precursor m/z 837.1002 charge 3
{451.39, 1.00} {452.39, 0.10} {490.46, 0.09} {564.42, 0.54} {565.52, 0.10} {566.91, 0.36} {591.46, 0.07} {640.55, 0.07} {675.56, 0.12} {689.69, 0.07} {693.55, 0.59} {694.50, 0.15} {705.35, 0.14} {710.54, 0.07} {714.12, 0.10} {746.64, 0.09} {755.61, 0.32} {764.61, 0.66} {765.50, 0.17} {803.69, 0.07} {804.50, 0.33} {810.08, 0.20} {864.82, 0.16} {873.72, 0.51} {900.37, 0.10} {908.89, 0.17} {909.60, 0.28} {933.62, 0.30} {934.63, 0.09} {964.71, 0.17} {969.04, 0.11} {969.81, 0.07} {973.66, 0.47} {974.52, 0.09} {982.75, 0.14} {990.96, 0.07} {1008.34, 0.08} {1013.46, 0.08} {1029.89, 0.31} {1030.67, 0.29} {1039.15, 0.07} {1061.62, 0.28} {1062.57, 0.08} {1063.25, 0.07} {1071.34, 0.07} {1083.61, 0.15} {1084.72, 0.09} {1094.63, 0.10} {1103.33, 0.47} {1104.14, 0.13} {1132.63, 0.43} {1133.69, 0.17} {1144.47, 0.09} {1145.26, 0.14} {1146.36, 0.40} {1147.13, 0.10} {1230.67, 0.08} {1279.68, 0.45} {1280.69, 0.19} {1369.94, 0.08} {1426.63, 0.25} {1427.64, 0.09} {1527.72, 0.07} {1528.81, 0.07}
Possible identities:
1. [+304.2054]-NATNVEQAFM[+15.9949]TM[+15.9949]AAEIK[+304.2054]: 0.98
Modifications: an iTRAQ 8-plex tag on the N-terminus, oxidation on M10, oxidation on M12 and an iTRAQ 8-plex tag on K17; Molecular formula: C93[13C]14H177N27[15N]2O35S2; Precursor neutral mass: 2508.279 Da; Residues the ladder does not order: N1-A2, M12-A13
Peak identities:
y1	451.39
y4 or b11(2+)	764.61
y3	693.55
y2	564.42
b13(2+)	873.72
b15(2+)	973.66
b9	1279.68
b8	1132.63
b8(2+)	566.91
b5	804.50
b11-18(2+)	755.61
b16(2+)	1029.89
b6	933.62
b7	1061.62
b10	1426.63
b9 iso1	1280.69
b8 iso1	1133.69
b14(2+)	908.89
b15-18(2+) or y6-18	964.71
y3 iso1	694.50
y7	1083.61
y6	982.75
b4	705.35
y3-18	675.56
y2 iso1	565.52
y1 iso1	452.39
b10(2+)	714.12
y7 iso1	1084.72
b10 iso1	1427.64
b6 iso1	934.63
b2	490.46
b7 iso1	1062.57
y8	1230.67
b11	1527.72
b11 iso1	1528.81
b3	591.46
y9(2+)	689.69
b9(2+)	640.55

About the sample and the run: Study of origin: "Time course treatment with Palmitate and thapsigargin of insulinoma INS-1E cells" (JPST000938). Sampled organism(s): Rattus rattus. Recorded for this sample: material: INS-1E insulinoma cells; strain: INS-1E. Digestion of the proteins employed trypsin. Instrument: LTQ Orbitrap Velos, CID. Fragment masses are of low resolution, good to about 0.5 m/z.